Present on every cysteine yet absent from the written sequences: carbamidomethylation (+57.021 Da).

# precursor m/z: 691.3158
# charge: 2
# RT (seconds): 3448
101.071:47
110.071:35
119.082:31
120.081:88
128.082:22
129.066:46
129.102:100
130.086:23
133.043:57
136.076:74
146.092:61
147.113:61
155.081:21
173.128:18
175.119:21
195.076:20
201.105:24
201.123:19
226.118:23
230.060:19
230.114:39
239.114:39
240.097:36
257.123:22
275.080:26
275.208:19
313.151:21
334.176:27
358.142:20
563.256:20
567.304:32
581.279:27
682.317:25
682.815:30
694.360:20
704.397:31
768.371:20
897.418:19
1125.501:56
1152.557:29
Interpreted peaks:
147.113 → y_1
768.371 → y_7
897.418 → y_8
1125.501 → y_10
563.256 → y_10^2
257.123 → b_2
129.102 → y_1-H2O
130.086 → y_1-NH3
239.114 → b_2-H2O
240.097 → b_2-NH3
101.071 → a_1
682.317 → parent-H2O^2
275.080 → int CGG
358.142 → int PME
133.043 → immonium C(cam)
136.076 → immonium Y
682.815 → parent-H2O^2 iso1
Assignment: QQPMECGGAYLK (confidence 0.85)
Monoisotopic mass: 1380.6166 Da
Mass error: +0.3 ppm
Backbone bonds with an ion: 4 of 11
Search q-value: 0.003
From protein: Calnexin (NEMVEDRAFT_v1g80092, A7RFV3)
Position in protein: 73-84
Species: Nematostella vectensis
Measured neutral mass: 1380.617 Da
Specificity: one end was not made by the enzyme
Order not shown by the fragments: P3-M4, C6-L11

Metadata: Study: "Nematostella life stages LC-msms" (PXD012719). The sample comes from Nematostella vectensis. The digestion used trypsin. The measurements used Q Exactive as the mass spectrometer and HCD for fragmentation.